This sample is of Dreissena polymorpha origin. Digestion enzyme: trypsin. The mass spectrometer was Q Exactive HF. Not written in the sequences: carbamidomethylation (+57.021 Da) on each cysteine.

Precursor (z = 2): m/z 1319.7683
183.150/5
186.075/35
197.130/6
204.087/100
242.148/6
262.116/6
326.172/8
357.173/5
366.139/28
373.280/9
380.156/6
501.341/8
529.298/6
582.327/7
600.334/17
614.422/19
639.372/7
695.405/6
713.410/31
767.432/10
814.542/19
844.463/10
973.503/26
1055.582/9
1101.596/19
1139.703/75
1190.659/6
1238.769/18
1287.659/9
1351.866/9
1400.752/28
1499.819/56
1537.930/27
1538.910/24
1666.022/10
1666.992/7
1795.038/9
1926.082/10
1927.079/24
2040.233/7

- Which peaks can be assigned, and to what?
  373.280 (y3 +LLK) | 501.341 (y4 +Q) | 614.422 (y5 +L) | 814.542 (y7 +TV) | 1139.703 (y10 +PLD) | 1238.769 (y11 +V) | 1351.866 (y12 +L) | 1537.930 (y14 +GE) | 1666.022 (y15 +K) | 1795.038 (y16 +E) | 1926.082 (y17 +M) | 529.298 (b5) | 600.334 (b6 +A) | 713.410 (b7 +I) | 844.463 (b8 +M) | 973.503 (b9 +E) | 1101.596 (b10 +K) | 1287.659 (b12 +GE) | 1400.752 (b13 +L) | 1499.819 (b14 +V) | 582.327 (b6-H2O) | 695.405 (b7-H2O) | 197.130 (VP internal) | 242.148 (LQ internal) | 326.172 (PLD internal) | 639.372 (PLDTVL internal)

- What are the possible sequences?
  GKELTAIMEKGELVPLDTVLQLLK
Confidence: 0.90

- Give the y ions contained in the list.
  y3, y4, y5, y7, y10, y11, y12, y14, y15, y16 and y17.